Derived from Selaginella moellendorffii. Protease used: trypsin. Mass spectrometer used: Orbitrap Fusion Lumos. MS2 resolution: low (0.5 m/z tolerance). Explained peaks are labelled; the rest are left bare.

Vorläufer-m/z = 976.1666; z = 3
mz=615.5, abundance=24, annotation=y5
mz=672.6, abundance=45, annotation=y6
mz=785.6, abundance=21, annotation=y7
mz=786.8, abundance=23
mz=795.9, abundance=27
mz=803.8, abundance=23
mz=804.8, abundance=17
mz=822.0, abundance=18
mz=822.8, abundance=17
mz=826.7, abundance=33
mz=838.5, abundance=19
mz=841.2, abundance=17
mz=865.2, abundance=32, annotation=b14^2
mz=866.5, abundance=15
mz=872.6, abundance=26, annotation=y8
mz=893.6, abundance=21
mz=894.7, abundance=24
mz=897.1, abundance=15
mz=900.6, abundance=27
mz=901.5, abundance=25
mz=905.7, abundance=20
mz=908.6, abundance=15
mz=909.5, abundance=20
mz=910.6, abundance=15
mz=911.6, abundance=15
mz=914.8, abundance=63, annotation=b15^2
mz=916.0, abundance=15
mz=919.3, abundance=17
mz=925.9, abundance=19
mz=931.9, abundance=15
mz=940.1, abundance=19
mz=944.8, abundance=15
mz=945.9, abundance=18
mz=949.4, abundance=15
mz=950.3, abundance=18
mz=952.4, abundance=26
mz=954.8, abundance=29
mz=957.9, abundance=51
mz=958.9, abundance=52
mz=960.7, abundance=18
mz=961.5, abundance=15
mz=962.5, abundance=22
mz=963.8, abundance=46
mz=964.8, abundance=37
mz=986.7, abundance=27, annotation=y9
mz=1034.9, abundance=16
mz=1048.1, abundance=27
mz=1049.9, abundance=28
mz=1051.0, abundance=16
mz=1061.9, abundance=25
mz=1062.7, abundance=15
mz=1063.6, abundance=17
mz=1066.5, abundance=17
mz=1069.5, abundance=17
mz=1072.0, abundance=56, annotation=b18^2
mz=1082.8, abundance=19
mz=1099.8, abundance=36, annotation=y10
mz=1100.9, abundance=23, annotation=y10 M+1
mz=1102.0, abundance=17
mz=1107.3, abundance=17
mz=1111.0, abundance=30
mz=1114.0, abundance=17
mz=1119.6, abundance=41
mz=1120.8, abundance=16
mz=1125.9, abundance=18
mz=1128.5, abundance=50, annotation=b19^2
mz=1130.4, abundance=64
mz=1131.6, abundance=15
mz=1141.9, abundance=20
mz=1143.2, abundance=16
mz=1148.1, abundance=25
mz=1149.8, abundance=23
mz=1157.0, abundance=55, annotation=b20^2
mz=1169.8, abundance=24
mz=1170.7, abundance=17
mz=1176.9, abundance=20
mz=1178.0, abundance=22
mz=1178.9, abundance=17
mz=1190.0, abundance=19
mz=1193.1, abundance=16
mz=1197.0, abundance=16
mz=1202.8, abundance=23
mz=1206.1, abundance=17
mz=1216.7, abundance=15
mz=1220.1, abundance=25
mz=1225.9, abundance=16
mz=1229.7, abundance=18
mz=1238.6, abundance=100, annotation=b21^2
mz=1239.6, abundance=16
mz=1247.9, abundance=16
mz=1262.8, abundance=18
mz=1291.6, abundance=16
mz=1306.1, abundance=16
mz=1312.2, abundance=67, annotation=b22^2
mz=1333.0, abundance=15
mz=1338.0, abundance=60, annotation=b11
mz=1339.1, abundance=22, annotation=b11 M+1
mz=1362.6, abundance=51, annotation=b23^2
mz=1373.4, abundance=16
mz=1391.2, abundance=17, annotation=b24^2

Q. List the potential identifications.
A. FVYVSVHDYNLPFFVLNSLGYFTGK
Chance of being right: 99%
Competing matches: none close

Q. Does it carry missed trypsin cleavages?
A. Zero.

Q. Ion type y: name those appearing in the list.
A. y5, y6, y7, y8, y9 and y10.

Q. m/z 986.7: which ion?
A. Ion y9 is the peak at m/z 986.7: the last 9 residues (NSLGYFTGK), charge 1+.

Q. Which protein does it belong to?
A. NAD(P)-binding domain-containing protein (SELMODRAFT_152670, D8S5H8), residues 124 to 148; it is shared, with other genes numbering 1.